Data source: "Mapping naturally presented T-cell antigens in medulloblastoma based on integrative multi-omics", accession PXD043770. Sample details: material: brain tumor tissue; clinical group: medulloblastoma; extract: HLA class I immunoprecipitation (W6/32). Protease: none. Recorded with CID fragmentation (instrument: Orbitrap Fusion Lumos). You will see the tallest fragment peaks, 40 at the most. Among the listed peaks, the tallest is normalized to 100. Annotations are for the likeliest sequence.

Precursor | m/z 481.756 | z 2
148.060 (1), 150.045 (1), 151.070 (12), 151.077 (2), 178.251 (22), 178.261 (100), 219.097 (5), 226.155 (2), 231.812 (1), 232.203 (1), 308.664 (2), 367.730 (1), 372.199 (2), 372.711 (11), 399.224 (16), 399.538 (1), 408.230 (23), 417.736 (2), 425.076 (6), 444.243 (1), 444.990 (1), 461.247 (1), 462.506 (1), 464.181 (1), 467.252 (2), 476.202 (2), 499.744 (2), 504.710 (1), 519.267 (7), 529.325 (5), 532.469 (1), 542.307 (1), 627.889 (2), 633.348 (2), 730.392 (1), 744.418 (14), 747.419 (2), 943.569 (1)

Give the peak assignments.
y1 148.060 | y2 219.097 | y4 444.243 | y6 747.419 | b3 372.199 | b4 519.267 | b5^2 308.664 | b6 744.418 | b6^2 372.711 | b7^2 408.230 | y6-NH3 730.392 | b7-H2O^2 399.224 | int. RFPK 529.325

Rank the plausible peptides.
SQRFPKAE
Confidence in the match: confident, 98%